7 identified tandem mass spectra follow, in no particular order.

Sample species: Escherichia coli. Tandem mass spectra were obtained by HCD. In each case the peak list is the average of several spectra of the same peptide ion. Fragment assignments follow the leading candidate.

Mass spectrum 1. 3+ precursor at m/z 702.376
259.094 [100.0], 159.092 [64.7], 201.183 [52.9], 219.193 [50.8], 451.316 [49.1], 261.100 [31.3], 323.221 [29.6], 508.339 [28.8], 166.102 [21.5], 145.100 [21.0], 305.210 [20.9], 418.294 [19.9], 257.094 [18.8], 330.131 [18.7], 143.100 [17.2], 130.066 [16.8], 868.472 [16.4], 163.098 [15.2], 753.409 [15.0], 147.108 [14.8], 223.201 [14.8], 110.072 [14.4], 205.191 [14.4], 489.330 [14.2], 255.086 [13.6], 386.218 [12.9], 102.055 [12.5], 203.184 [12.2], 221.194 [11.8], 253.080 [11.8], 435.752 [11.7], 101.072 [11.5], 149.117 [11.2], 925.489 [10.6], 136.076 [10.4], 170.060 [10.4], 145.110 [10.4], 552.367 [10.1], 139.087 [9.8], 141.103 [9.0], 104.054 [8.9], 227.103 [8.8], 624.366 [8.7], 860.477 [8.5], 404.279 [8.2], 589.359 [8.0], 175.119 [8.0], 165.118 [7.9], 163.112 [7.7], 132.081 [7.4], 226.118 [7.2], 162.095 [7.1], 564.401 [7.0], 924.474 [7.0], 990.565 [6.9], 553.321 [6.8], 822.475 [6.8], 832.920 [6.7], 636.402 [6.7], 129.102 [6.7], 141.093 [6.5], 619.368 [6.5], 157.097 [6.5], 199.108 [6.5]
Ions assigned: y1 (451.32) | y2 (508.34) | y3 (636.40) | y4 (822.48) | b2 (553.32) | b3 (624.37) | b4 (753.41) | b6 (925.49) | y3-NH3 (619.37) | immonium Q (101.07) | immonium E (102.06) | immonium W (159.09) | cleaved tag (305.21)
Candidates:
1) [+304.2054]-TFAETATAGEWQGK[+304.2054] (prob. 99%)

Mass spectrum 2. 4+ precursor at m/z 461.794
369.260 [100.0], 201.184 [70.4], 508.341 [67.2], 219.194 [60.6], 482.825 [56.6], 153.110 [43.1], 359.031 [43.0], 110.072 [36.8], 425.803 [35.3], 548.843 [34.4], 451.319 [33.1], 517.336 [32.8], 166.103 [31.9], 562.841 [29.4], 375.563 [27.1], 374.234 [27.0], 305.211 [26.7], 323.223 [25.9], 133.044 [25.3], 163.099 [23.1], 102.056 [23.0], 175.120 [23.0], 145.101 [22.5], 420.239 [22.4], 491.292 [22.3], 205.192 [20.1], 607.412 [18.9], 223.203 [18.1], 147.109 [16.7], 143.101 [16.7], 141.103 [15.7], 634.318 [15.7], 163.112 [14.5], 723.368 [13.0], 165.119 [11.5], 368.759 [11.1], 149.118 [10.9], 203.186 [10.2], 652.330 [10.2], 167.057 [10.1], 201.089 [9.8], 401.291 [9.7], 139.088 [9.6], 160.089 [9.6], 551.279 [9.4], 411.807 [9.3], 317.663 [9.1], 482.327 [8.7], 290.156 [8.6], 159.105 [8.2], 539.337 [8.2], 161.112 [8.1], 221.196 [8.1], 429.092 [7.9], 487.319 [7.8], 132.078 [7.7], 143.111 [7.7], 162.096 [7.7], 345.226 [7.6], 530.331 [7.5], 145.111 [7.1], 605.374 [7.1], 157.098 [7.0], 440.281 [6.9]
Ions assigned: y1 (451.32) | y2 (508.34) | y3 (607.41) | b1++ (369.26) | b2++ (425.80) | b3++ (482.83) | b4++ (562.84) | immonium C(cam) (133.04) | cleaved tag (305.21)
Candidates:
1) [+304.2054]-K[+304.2054]INC[+57.0215]LVGK[+304.2054] (prob. 99%)

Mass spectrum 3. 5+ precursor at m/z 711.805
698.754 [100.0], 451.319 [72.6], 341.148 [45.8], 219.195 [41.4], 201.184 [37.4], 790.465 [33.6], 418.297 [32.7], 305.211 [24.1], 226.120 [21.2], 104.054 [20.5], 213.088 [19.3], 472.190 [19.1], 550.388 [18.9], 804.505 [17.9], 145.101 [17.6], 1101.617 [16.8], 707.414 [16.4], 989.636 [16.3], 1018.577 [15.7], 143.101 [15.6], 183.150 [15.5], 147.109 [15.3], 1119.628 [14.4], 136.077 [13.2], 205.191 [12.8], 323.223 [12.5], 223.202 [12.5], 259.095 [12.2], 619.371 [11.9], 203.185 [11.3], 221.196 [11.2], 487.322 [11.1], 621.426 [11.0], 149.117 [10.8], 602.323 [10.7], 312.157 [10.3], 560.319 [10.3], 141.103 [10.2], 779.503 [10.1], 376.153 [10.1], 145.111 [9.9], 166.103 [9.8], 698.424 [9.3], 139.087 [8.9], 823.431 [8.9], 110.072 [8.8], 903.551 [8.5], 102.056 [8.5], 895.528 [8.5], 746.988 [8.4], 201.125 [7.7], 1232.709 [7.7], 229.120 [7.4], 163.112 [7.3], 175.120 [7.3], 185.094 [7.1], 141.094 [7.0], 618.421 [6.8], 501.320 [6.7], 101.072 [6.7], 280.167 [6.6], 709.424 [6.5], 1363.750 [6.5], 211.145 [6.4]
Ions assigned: y1 (451.32) | y2 (550.39) | y3 (621.43) | y5 (779.50) | y7 (989.64) | y9++ (746.99) | y10++ (804.51) | b1 (418.30) | b3 (618.42) | b5 (790.47) | b6 (903.55) | b7 (1018.58) | b8 (1119.63) | b9 (1232.71) | b10 (1363.75) | b2-H2O (487.32) | b8-H2O (1101.62) | int PQD (341.15) | int MPQD (472.19) | int N[+0.9840]AK[+304.2054] (619.37) | immonium Q (101.07) | immonium M (104.05) | cleaved tag (305.21)
Candidates:
1) [+304.2054]-LSLGDLDTLMPQDMIN[+0.9840]AK[+304.2054]PISAAVK[+304.2054] (prob. 99%)

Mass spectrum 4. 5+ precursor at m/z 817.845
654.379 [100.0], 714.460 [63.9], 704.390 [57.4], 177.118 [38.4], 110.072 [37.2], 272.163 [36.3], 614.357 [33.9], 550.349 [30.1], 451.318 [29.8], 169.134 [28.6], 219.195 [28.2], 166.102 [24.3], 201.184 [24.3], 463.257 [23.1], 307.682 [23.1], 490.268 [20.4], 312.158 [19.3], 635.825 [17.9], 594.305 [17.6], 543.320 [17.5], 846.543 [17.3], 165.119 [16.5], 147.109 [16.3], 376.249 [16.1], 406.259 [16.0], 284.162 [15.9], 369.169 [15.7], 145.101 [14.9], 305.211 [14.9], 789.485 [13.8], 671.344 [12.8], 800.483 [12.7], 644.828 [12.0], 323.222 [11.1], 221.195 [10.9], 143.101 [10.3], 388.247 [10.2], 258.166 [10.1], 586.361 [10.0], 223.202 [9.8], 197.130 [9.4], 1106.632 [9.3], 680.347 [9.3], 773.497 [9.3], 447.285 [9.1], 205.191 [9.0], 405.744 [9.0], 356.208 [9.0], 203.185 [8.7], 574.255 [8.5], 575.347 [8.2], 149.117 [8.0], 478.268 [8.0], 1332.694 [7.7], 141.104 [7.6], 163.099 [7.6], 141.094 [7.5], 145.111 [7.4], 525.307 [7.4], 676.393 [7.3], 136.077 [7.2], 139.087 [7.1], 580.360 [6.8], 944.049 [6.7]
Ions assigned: b1 (406.26) | b2 (543.32) | b2++ (272.16) | b3 (614.36) | b3++ (307.68) | b4++ (356.21) | b5++ (405.74) | b6++ (463.26) | b8++ (594.31) | b9++ (644.83) | b10++ (680.35) | y4-NH3++ (388.25) | b2-H2O (525.31) | b9-H2O++ (635.83) | b10-H2O++ (671.34) | a3 (586.36) | int PVD (312.16) | int PVDFD (574.26) | immonium H (110.07) | immonium Y (136.08) | cleaved tag (305.21)
Candidates:
1) [+304.2054]-THAPVDFDTAVASTITSHDAGYIN[+0.9840]K[+304.2054]ALEK[+304.2054]V (prob. 90%)

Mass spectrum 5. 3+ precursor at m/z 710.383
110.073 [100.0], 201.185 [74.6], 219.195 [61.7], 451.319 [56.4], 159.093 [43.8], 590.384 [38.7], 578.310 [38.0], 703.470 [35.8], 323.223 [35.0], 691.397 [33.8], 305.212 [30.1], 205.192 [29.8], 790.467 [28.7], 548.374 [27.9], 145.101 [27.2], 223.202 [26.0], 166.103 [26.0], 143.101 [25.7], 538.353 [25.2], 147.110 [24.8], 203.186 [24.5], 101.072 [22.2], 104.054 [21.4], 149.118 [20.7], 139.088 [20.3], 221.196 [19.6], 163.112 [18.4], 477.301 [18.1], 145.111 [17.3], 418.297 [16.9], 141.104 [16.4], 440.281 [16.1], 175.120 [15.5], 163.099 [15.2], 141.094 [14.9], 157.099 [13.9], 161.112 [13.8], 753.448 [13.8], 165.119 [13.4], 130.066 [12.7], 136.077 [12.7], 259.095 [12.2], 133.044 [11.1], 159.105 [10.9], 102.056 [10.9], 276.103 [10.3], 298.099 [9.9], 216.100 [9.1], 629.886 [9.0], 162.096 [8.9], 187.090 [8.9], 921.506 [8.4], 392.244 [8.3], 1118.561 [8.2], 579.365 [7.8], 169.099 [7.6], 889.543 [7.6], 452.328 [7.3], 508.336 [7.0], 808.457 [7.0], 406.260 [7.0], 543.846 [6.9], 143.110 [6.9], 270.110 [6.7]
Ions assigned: y1 (451.32) | y2 (538.35) | y4 (753.45) | b1 (406.26) | b2 (477.30) | b3 (590.38) | b4 (703.47) | b5 (889.54) | y6-H2O (921.51) | immonium Q (101.07) | immonium E (102.06) | immonium W (159.09) | cleaved tag (305.21) | y1 13C (452.33)
Candidates:
1) [+304.2054]-TAIIWEGDDASQSK[+304.2054] (prob. 99%)

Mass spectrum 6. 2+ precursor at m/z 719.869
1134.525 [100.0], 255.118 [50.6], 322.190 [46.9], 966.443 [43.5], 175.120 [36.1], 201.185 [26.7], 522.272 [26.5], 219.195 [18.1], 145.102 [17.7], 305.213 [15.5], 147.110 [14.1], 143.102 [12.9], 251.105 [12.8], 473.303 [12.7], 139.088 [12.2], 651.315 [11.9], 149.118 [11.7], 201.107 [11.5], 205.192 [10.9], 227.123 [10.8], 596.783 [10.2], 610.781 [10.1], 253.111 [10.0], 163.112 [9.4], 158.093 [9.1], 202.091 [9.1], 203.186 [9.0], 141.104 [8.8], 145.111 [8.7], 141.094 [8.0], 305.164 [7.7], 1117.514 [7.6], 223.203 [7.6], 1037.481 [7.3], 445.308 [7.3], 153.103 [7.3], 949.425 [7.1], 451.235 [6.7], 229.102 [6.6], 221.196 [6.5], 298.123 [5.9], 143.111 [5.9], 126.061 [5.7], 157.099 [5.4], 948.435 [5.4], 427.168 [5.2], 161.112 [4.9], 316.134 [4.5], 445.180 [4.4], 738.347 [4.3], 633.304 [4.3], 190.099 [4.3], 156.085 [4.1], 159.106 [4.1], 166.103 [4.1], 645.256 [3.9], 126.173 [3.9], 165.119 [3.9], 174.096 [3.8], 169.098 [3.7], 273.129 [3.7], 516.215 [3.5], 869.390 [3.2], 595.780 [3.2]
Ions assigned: y1 (175.12) | y2 (322.19) | y3 (451.24) | y4 (522.27) | y5 (651.32) | y6 (738.35) | y7 (869.39) | y8 (966.44) | y9 (1037.48) | b2 (473.30) | y1-NH3 (158.09) | y2-NH3 (305.16) | y5-H2O (633.30) | y8-H2O (948.44) | a2 (445.31) | int PMS-H2O (298.12) | int PMS (316.13) | int PMSE (445.18) | int PMSEA (516.22) | int PMSEAE (645.26) | cleaved tag (305.21)
Candidates:
1) [+304.2054]-PAPMSEAEFR (prob. 99%)

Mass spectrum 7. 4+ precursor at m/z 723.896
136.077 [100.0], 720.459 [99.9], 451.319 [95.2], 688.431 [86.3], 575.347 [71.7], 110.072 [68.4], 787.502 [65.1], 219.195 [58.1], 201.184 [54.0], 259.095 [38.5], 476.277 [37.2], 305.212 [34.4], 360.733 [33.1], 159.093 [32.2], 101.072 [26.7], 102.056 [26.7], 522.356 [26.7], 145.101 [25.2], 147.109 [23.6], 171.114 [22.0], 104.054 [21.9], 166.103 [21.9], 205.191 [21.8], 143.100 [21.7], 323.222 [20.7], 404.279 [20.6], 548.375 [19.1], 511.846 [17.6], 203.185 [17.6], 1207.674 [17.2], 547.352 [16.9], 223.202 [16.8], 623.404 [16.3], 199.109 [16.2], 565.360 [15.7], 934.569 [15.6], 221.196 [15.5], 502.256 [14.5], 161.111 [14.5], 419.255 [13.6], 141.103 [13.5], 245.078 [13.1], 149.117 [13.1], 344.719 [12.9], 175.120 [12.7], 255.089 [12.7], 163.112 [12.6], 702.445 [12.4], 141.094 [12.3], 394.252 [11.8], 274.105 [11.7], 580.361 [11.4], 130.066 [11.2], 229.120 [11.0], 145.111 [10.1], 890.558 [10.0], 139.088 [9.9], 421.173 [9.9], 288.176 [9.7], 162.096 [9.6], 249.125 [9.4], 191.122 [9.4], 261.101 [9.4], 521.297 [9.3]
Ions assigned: y1 (451.32) | y2 (522.36) | y3 (623.40) | y4 (720.46) | y4++ (360.73) | y6 (890.56) | b1 (419.26) | b2 (476.28) | b3 (575.35) | b4 (688.43) | b5 (787.50) | b6 (934.57) | b9 (1207.67) | y4-H2O (702.45) | a3 (547.35) | int GL (171.11) | int PT (199.11) | int LD (229.12) | int DE (245.08) | int FT (249.13) | int TGD (274.11) | int FTGD (421.17) | immonium Q (101.07) | immonium E (102.06) | immonium Y (136.08) | cleaved tag (305.21)
Candidates:
1) [+304.2054]-NGVLVFTGDYFLDEQGLPTAK[+304.2054] (prob. 99%)